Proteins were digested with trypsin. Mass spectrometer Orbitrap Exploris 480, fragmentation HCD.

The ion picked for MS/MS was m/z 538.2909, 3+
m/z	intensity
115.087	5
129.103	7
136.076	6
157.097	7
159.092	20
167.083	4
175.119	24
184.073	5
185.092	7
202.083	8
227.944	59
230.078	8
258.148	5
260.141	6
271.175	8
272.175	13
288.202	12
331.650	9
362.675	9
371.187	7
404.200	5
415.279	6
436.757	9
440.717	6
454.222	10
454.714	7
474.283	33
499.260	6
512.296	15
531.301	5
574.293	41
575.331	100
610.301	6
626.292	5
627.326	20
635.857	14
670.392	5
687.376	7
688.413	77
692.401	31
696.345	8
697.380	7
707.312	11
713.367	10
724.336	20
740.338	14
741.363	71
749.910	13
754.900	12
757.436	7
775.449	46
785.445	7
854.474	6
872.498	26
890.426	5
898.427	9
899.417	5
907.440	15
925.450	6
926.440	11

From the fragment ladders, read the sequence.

A neutral mass of 1611.851 Da follows from the precursor at m/z 538.2909 with charge 3+.

y-ion series, C-terminus onward, starting at 19.018 (water plus a proton):
y1 175.119: +156.101 = R
y2 288.202: +113.083 = L/I
y3 474.283: +186.081 = W
y4 575.331: +101.048 = T
y5 688.413: +113.082 = L/I
y6 775.449: +87.036 = S
y7 872.498: +97.049 = P
Gap from the last y ion to MH+: 740.36 = an open gap

In the b series, reading runs from the N-terminus and begins at a proton (1.007):
b2 230.078: +229.071 = tentatively D + N, order unknown
b4 499.260: +269.182 = tentatively L/I + R, order unknown
b5 627.326: +128.066 = Q
b6 741.363: +114.037 = N
b8 925.450: +184.087 = tentatively P + S, order unknown

These steps get as far as {229.071}{269.182}QNPSLTWLR, leaving the gaps open. L is written for L/I.

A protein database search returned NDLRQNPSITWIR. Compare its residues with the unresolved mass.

- ND: calculated 229.070, observed 229.071
- LR: calculated 269.185, observed 269.182
Calculated mass 1611.848 Da; observed 1611.851 Da.

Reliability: near certain, 99%
Peaks accounted for:
175.119,y1
288.202,y2
474.283,y3
575.331,y4
688.413,y5
775.449,y6
872.498,y7
436.757,y7²⁺
635.857,y10²⁺
692.401,y11²⁺
749.910,y12²⁺
230.078,b2
499.260,b4
627.326,b5
741.363,b6
371.187,b6²⁺
925.450,b8
271.175,y2-NH3
757.436,y6-H2O
610.301,b5-NH3
724.336,b6-NH3
362.675,b6-NH3²⁺
907.440,b8-H2O
454.222,b8-H2O²⁺
454.714,b8-NH3²⁺
202.083,a2
713.367,a6
157.097,int. PS-CO
167.083,int. PS-H2O
185.092,int. PS
512.296,int. LRQN
159.092,imm. W